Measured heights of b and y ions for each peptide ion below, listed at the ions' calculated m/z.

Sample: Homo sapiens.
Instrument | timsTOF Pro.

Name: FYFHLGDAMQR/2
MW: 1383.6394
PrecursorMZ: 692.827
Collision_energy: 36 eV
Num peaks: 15
303.178 26 y2
311.139 27 b2
434.218 27 y3
458.207 25 b3
505.255 37 y4
595.266 37 b4
620.282 40 y5
677.304 100 y6
708.350 51 b5
765.372 13 b6
790.388 72 y7
880.399 11 b7
927.447 65 y8
951.436 15 b8
1074.515 12 y9

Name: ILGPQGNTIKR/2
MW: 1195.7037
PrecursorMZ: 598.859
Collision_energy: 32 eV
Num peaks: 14
227.175 53 b2
284.197 23 b3
303.214 28 y2
416.298 20 y3
509.308 7 b5
517.346 31 y4
631.389 61 y5
688.410 73 y6
781.420 47 b8
816.469 40 y7
894.504 16 b9
913.521 76 y8
970.543 100 y9
1083.627 16 y10

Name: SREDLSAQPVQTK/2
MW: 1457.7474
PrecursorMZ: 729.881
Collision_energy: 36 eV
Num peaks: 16
248.160 34 y2
376.219 14 y3
475.287 28 y4
488.210 35 b4
572.340 100 y5
601.294 54 b5
688.326 16 b6
700.399 13 y6
759.363 58 b7
858.468 7 y8
887.422 89 b8
971.552 14 y9
984.474 13 b9
1083.543 29 b10
1086.579 14 y10
1211.601 6 b11

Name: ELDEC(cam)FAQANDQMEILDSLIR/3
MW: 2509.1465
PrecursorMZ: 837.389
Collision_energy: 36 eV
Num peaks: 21
288.203 21 y2
358.161 23 b3
401.287 22 y3
487.203 78 b4
488.319 38 y4
603.346 100 y5
609.332 42 y10 2+
647.234 11 b5
716.430 96 y6
723.867 43 y12 2+
759.385 39 y13 2+
794.303 56 b6
829.514 42 y7
865.340 12 b7
958.557 52 y8
993.398 20 b8
1012.482 41 y17 2+
1064.435 24 b9
1089.597 11 y9
1332.683 49 y11
1421.564 19 b12

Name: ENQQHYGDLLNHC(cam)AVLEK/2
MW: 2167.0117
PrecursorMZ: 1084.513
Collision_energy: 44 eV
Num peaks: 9
389.239 34 y3
488.308 19 y4
637.269 16 b5
719.376 19 y6
800.332 63 b6
972.381 18 b8
1083.562 71 y9
1085.465 50 b9
1198.549 100 b10

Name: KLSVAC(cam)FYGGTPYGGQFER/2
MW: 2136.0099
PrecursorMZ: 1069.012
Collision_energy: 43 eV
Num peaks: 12
329.218 53 b3
428.287 53 b4
636.310 73 y5
659.354 31 b6
693.331 17 y6
806.423 16 b7
953.448 77 y8
969.486 100 b8
1026.508 14 b9
1054.495 34 y9
1168.538 57 y11
1184.577 87 b11

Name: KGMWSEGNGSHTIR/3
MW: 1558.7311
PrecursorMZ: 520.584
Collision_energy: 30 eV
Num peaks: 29
263.658 28 y4 2+
288.203 13 y2
307.174 32 y5 2+
317.164 16 b3
335.685 70 y6 2+
389.251 53 y3
392.707 25 y7 2+
421.217 36 y8 2+
485.739 25 y9 2+
503.243 5 b4
526.310 100 y4
529.255 43 y10 2+
586.251 21 b11 2+
590.276 16 b5
613.342 50 y5
622.294 13 y11 2+
670.363 44 y6
687.815 25 y12 2+
716.325 32 y13 2+
719.318 19 b6
776.340 16 b7
784.406 21 y7
841.427 55 y8
890.383 26 b8
947.404 5 b9
970.470 11 y9
1034.436 31 b10
1057.502 24 y10
1243.581 5 y11

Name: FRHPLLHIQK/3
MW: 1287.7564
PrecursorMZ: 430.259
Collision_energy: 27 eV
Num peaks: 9
263.161 100 y4 2+
304.177 52 b2
326.190 97 b5 2+
388.255 55 y3
441.236 54 b3
525.314 30 y4
651.373 30 b5
751.482 59 y6
764.457 52 b6